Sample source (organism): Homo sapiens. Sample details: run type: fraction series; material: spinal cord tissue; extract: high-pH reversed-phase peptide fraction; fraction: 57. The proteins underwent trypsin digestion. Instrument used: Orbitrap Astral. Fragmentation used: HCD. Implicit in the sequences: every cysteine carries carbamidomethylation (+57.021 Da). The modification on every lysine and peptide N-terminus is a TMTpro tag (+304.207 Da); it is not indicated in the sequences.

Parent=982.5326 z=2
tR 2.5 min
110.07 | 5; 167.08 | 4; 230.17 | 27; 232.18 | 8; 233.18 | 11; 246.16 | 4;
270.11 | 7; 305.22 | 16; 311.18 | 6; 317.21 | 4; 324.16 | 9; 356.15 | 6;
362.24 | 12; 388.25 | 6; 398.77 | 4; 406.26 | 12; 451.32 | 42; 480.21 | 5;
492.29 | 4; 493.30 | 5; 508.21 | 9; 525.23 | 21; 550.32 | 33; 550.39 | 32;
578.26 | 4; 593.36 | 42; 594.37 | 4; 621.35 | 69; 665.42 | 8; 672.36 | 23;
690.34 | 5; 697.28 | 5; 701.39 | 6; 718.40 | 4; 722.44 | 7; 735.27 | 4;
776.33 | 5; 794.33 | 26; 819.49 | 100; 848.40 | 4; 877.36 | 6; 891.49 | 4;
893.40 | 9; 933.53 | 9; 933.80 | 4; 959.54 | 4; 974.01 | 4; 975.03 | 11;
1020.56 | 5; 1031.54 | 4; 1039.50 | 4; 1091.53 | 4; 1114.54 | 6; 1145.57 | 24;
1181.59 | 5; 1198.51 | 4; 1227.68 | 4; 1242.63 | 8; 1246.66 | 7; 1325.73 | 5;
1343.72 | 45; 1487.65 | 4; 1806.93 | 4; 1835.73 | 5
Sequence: TSGAPPESNPGDVK (0.99)
Theoretical neutral mass: 1963.0508 Da; Precursor error: -0.1 ppm; Bond coverage: 12 of 13; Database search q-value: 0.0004; Protein's organism: Homo sapiens
Assignments: 270.11 [internal-PGD]; 305.22 [tag ion]; 324.16 [internal-PPE]; 406.26 [b1]; 451.32 [y1]; 493.30 [b2]; 525.23 [internal-PPESN]; 550.32 [b3]; 550.39 [y2]; 593.36 [a4]; 621.35 [b4]; 665.42 [y3]; 672.36 [y10++]; 718.40 [b5]; 722.44 [y4]; 819.49 [y5]; 933.53 [y6]; 974.01 [precursor-NH3++]; 1020.56 [y7]; 1031.54 [b8]; 1145.57 [b9]; 1242.63 [b10]; 1246.66 [y9]; 1325.73 [y10-H2O]; 1343.72 [y10]